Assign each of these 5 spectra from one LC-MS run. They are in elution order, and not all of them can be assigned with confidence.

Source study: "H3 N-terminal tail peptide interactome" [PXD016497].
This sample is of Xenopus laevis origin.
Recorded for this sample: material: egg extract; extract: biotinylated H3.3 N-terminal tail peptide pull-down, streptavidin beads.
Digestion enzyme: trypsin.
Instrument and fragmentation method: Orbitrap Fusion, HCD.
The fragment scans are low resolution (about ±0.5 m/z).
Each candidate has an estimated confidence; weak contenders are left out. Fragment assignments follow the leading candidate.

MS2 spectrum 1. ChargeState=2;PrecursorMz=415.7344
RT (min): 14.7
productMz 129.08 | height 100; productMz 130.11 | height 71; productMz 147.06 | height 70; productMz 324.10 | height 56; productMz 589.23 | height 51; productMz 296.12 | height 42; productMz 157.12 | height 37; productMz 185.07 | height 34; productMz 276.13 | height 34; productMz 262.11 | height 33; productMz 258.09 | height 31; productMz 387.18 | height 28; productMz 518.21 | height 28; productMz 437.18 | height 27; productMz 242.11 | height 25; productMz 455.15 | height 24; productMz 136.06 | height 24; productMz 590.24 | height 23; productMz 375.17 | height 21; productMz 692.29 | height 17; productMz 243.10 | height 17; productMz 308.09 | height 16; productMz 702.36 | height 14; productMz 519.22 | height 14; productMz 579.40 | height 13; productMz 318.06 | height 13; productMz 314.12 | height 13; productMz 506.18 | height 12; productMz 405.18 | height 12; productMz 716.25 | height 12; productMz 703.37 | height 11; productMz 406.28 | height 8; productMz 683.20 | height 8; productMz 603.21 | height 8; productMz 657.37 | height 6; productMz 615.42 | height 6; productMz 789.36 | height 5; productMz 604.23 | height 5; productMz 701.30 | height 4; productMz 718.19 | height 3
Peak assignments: y1 at 147.06 | y2 at 276.13 | y3 at 405.18 | y4 at 518.21 | y5 at 589.23 | y6 at 702.36 | b2 at 129.08 | b3 at 242.11 | y2-H2O at 258.09 | y3-H2O or y7(2+) at 387.18 | y5 isotope at 590.24
Candidate: GALALEEK - confident
Modified residues: none | Chemical formula: C36H63N9O13 | Share of listed intensity explained: 43% | Order taken from the database: G1-A2

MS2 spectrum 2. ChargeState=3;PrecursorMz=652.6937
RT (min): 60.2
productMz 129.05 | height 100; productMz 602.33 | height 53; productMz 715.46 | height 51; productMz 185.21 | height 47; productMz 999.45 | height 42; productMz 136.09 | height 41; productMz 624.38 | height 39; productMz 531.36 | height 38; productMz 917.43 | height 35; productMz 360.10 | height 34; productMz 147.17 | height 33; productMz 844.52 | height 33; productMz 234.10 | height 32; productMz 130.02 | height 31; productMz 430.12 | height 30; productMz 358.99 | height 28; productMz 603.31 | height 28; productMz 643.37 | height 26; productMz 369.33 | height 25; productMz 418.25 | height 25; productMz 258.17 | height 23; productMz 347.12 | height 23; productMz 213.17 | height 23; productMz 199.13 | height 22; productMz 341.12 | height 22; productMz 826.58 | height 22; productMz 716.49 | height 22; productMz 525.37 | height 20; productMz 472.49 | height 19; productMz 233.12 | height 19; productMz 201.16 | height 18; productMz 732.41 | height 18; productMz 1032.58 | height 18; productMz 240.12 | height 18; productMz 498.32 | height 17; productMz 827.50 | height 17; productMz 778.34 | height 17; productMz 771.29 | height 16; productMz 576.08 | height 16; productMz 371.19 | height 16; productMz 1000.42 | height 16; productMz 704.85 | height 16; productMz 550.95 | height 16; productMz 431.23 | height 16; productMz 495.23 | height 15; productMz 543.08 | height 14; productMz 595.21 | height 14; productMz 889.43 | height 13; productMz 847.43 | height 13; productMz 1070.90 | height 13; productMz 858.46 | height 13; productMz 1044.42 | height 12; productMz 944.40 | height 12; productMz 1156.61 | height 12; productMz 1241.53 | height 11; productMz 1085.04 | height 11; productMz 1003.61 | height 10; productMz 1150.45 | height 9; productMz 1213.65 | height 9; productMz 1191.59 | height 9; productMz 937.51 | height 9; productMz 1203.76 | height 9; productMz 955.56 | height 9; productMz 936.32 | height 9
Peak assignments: y1 at 147.17 | y2 at 234.10 | y3 at 347.12 | y4 at 418.25 | y5 at 531.36 | y6 at 602.33 | y7 at 715.46 | y8 at 844.52 | b4 at 498.32 | b8 at 999.45 | b10 at 1241.53 | y1-H2O at 129.05 | y6 isotope at 603.31 | y7 isotope at 716.49 | b8 isotope at 1000.42
Candidate: LKQQEQEDLELAIALSK - confident
Modified residues: none | Chemical formula: C85H146N22O30 | Share of listed intensity explained: 36% | Order taken from the database: L1-Q4, E5-D8

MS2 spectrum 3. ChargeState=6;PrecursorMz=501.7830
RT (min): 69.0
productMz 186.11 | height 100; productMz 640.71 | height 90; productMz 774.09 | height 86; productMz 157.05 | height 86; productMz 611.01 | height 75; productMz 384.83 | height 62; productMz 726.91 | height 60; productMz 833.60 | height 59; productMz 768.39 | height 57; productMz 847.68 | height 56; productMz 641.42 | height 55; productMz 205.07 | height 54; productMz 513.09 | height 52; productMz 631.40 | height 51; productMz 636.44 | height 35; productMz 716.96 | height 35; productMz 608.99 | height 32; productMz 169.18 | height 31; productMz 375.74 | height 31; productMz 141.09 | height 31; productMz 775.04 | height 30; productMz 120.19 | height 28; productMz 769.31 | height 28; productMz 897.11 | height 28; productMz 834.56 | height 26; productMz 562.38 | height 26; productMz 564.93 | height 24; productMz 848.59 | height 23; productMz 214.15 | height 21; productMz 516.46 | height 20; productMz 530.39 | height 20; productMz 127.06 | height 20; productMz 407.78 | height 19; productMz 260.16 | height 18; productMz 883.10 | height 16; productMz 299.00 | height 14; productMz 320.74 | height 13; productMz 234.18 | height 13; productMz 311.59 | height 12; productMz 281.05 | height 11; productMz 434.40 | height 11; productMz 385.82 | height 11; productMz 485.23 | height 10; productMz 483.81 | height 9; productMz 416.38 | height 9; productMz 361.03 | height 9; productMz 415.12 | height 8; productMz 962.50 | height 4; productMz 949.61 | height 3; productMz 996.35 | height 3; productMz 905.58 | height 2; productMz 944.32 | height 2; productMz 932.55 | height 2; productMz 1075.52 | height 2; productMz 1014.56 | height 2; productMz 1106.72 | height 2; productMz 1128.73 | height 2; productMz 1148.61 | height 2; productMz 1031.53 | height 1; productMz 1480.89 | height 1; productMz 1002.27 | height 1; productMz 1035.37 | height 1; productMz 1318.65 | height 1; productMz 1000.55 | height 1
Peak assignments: y3 at 416.38 | y4 at 530.39 | y5 at 631.40 | y6 at 768.39 | y6(2+) at 384.83 | y7(2+) at 434.40 | y8 at 1014.56 | y9 at 1128.73 | y16(3+) at 640.71 | b2 at 214.15 | b13(3+) at 485.23 | b15(2+) at 833.60 | a2 at 186.11 | immonium F at 120.19 | y6 isotope at 769.31
Candidate: NVTMPAVFRAPIRPDIVNFVHTNLRK - probable
Modified residues: none | Chemical formula: C136H221N41O34S | Share of listed intensity explained: 33% | Protein: Large ribosomal subunit protein uL4A (rpl4-a, P08429) | Order taken from the database: N1-V2, T3-A10, P11-R13, P14-D15, I16-V17, L24-K26

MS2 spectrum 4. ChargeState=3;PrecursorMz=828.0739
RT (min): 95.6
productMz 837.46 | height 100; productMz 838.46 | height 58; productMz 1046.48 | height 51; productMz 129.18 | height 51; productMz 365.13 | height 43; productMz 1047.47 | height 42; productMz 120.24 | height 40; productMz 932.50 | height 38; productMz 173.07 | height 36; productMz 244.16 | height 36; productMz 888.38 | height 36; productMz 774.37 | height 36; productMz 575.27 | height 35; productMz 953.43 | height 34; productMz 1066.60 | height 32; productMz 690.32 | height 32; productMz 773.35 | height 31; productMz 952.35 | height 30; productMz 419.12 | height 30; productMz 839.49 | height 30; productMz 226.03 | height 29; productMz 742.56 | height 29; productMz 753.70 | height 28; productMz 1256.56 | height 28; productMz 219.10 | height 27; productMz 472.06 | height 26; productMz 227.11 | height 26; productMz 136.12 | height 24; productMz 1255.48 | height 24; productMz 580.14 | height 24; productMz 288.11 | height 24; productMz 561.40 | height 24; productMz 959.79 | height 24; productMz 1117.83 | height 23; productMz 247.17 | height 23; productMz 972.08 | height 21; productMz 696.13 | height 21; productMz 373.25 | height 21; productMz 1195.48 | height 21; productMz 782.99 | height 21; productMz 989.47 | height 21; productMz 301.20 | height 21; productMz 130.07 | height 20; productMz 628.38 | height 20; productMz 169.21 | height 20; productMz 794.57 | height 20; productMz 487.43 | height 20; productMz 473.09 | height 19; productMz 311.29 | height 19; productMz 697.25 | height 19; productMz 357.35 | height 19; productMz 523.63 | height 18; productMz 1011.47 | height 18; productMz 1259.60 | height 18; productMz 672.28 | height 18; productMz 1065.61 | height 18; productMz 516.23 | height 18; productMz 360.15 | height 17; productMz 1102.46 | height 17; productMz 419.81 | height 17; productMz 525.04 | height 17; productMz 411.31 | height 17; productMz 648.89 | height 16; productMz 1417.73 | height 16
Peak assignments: y3 at 365.13 | y7 at 837.46 | y7(2+) at 419.12 | y8 at 952.35 | y9 at 1065.61 | y17(2+) at 1011.47 | b2 at 219.10 | b5 at 575.27 | b5(2+) at 288.11 | b6 at 690.32 | b8 at 932.50 | b9 at 1046.48 | b9(2+) at 523.63 | b10(2+) at 580.14 | b12 at 1417.73 | b6-H2O at 672.28 | immonium F at 120.24 | y7 isotope at 838.46 | b9 isotope at 1047.47
Candidate: AFKDIDIENLEELDPDFIM(+15.99)AK - confident
Modified residues: oxidation on M19 | Chemical formula: C111H172N24O38S | Share of listed intensity explained: 38% | Order taken from the database: A1-F2, K3-D4, I7-E8, P15-I18, M19-K21

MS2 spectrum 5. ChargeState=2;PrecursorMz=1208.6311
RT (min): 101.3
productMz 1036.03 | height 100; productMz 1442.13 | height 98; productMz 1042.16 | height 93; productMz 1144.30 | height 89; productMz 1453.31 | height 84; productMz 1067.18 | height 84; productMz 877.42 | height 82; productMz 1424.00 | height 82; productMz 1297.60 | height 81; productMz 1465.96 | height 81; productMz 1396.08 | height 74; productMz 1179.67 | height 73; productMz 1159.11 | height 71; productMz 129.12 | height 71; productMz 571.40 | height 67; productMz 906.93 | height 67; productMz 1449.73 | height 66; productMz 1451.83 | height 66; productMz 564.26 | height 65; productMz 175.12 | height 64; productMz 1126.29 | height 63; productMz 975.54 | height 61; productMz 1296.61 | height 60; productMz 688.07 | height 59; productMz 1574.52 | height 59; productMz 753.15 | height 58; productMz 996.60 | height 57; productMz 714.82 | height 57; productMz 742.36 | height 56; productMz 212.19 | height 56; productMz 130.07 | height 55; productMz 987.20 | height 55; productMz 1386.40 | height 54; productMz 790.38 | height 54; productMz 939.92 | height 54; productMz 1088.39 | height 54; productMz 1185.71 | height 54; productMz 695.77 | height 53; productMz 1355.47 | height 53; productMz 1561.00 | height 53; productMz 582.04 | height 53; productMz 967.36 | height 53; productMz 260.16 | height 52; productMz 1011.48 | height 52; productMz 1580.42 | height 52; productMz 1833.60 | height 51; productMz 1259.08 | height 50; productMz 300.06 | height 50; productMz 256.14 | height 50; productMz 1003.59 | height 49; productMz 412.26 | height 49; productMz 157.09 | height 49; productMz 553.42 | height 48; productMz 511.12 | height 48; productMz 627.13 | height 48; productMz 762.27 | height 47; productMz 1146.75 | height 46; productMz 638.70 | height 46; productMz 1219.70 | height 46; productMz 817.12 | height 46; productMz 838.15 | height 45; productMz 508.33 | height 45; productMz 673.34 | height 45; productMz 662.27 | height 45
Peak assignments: no assignments
Candidate: no reliable match